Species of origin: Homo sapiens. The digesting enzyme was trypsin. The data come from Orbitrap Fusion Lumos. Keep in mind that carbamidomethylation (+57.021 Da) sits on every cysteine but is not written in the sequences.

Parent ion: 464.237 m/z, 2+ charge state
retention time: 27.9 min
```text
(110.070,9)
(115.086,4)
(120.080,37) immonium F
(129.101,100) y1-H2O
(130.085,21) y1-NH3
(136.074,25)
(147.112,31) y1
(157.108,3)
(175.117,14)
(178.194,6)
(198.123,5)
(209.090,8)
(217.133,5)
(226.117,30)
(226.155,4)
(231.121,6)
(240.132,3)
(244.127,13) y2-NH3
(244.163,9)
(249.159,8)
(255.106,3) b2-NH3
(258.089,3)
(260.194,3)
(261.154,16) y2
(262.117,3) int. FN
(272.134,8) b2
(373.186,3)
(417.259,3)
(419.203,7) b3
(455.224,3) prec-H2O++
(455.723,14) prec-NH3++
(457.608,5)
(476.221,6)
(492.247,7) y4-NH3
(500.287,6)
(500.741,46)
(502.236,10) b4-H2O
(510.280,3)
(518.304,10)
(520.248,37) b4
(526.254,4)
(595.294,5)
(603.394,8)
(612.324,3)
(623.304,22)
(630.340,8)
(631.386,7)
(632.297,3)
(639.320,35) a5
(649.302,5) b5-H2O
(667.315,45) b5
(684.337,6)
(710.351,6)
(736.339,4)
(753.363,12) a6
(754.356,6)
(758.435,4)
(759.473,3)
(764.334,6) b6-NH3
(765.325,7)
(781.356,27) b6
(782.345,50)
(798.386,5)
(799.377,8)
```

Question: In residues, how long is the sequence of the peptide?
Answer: 7 residues.

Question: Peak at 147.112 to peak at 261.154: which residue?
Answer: The gap equals 114.042 and corresponds to asparagine (N), which has a residue mass of 114.043.

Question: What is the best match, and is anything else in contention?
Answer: RDFTFNK
Conf.: high
Looks chimeric with: RLFTLKEEKPK, charge 3, m/z 463.61; its peaks: y2 244.163, b3 417.259, b4 518.304, y5 630.340, b5 631.386, y6 758.435